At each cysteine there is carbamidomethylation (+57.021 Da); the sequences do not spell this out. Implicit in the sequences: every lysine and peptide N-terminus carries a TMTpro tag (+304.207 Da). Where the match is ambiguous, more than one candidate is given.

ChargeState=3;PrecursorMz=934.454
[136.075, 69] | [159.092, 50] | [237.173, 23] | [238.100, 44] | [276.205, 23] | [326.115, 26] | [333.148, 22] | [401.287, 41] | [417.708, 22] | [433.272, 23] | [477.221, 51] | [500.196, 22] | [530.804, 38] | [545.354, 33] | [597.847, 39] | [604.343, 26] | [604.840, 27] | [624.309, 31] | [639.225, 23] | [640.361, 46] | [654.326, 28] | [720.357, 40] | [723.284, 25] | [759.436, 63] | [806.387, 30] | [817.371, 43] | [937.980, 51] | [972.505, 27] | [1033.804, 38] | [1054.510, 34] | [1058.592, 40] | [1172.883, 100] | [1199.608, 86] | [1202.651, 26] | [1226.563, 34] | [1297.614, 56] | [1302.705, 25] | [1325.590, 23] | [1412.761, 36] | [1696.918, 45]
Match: WDNNYGDGVSPM(+15.99)SWIGSVDILR
Match probability: 90%
Mods: oxidation on M12
Molecular formula: C118[13C]7H186N30[15N]2O39S
Calculated monoisotopic mass: 2800.3451 Da
Matched intensity: 35%
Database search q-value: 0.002
Source protein: Protein-glutamine gamma-glutamyltransferase 2 (TGM2, P21980)
Position in protein: 241-262
Species: Homo sapiens
Measured neutral mass: 2800.340 Da
Ions assigned:
* 401.287 = y3+
* 759.436 = y7+
* 1058.592 = y9+
* 720.357 = b3+
* 1054.510 = b6+
* 1226.563 = b8+
* 1325.590 = b9+
* 1412.761 = y13-CH4SO+
* 817.371 = b4-NH3+
* 1297.614 = a9+
* 136.075 = Y immonium
* 159.092 = W immonium

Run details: Sample organism: Homo sapiens. Recorded for this sample: run type: fraction series; material: spinal cord tissue; extract: high-pH reversed-phase peptide fraction; fraction: 05. The protease used was trypsin. Fragmentation by HCD; spectra measured on Orbitrap Astral.